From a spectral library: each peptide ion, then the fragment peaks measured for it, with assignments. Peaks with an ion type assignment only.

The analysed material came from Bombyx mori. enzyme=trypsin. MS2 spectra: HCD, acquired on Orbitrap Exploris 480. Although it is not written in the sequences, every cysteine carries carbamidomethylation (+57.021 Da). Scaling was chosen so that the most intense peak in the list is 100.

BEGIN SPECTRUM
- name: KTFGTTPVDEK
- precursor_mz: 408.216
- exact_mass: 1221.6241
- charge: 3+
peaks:
> 129.103|100 "y1-H2O"
> 130.087|40 "y1-NH3"
> 147.113|63 "y1"
> 169.134|37 "PV-CO internal"
> 197.129|20 "PV internal"
> 199.108|31 "TP internal"
> 221.129|17 "TF-CO internal"
> 230.151|7 "b2"
> 249.125|9 "TF internal"
> 258.146|50 "y2-H2O"
> 259.146|11 "b5-H2O(2+)"
> 276.156|57 "y2"
> 288.135|6 "TFG-H2O internal"
> 294.155|53 "y5(2+)"
> 306.148|6 "TFG internal"
> 312.156|48 "PVD internal"
> 391.184|53 "y3"
> 413.204|8 "TPVD internal"
> 434.241|9 "b4"
> 441.198|16 "PVDE internal"
> 490.251|40 "y4"
> 517.279|48 "b5-H2O"
> 535.290|17 "b5"
> 587.304|91 "y5"
> 618.327|9 "b6-H2O"
> 636.336|8 "b6"
END SPECTRUM
Reliability: 0.99

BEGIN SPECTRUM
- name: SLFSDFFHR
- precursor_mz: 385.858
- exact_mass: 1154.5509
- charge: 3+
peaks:
> 129.113|3 "imm R"
> 158.093|5 "y1-NH3"
> 173.129|100 "a2"
> 175.073|3 "SD-CO internal"
> 175.119|34 "y1"
> 201.124|10 "b2"
> 203.067|3 "SD internal"
> 207.114|16 "FS-CO internal"
> 217.098|3 "FS-H2O internal"
> 235.109|9 "FS internal"
> 295.151|4 "y2-NH3"
> 303.663|5 "y4(2+)"
> 312.179|12 "y2"
> 332.125|4 "FSD-H2O internal"
> 350.136|5 "FSD internal"
> 361.177|3 "y5(2+)"
> 395.689|2 "y6-H2O(2+)"
> 404.692|6 "y6(2+)"
> 442.221|2 "y3-NH3"
> 459.248|18 "y3"
> 469.217|2 "y7-H2O(2+)"
> 478.226|3 "y7(2+)"
> 589.292|2 "y4-NH3"
> 606.317|25 "y4"
> 704.321|2 "y5-NH3"
> 721.343|24 "y5"
> 790.367|2 "y6-H2O"
> 791.356|2 "y6-NH3"
> 808.377|30 "y6"
END SPECTRUM
Reliability: 0.99

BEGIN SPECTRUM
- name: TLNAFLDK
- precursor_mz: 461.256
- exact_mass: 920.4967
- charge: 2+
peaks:
> 120.081|35 "imm F"
> 129.103|15 "y1-H2O"
> 130.086|6 "y1-NH3"
> 147.113|13 "y1"
> 187.144|100 "a2"
> 197.129|3 "b2-H2O"
> 215.139|30 "b2"
> 262.140|14 "y2"
> 333.157|18 "NAF internal"
> 375.225|11 "y3"
> 400.221|3 "b4"
> 522.294|11 "y4"
> 593.331|8 "y5"
> 690.349|7 "y6-NH3"
> 707.373|29 "y6"
> 820.459|3 "y7"
END SPECTRUM
Reliability: 0.99

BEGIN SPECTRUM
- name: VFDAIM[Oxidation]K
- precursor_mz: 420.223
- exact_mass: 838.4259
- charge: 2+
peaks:
> 120.081|100 "imm F"
> 129.103|34 "y1-H2O"
> 130.087|22 "y1-NH3"
> 147.113|65 "y1"
> 219.150|39 "a2"
> 230.151|13 "y2-CH4SO"
> 247.145|5 "b2"
> 294.149|27 "y2"
> 300.156|9 "DAI internal"
> 334.141|11 "FDA internal"
> 407.233|7 "y3"
> 414.274|7 "y4-CH4SO"
> 478.272|10 "y4"
> 529.297|22 "y5-CH4SO"
> 593.299|22 "y5"
> 676.369|19 "y6-CH4SO"
> 740.367|15 "y6"
END SPECTRUM
Reliability: 0.90

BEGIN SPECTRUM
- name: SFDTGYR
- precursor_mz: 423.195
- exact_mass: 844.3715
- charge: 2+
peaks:
> 112.087|2 "imm R-NH3"
> 120.081|28 "imm F"
> 136.076|10 "imm Y"
> 158.093|4 "y1-NH3"
> 175.119|12 "y1"
> 193.098|2 "GY-CO internal"
> 207.113|100 "a2"
> 217.082|1 "DT internal"
> 221.093|1 "GY internal"
> 235.108|10 "b2"
> 256.094|2 "DTG-H2O internal"
> 263.104|3 "FD internal"
> 274.103|1 "DTG internal"
> 321.156|4 "y2-NH3"
> 338.185|2 "y2"
> 350.136|2 "b3"
> 378.178|3 "y3-NH3"
> 395.204|8 "y3"
> 478.239|2 "y4-H2O"
> 479.228|2 "y4-NH3"
> 496.253|36 "y4"
> 593.268|8 "y5-H2O"
> 594.259|4 "y5-NH3"
> 611.279|56 "y5"
> 758.351|3 "y6"
END SPECTRUM
Reliability: 0.99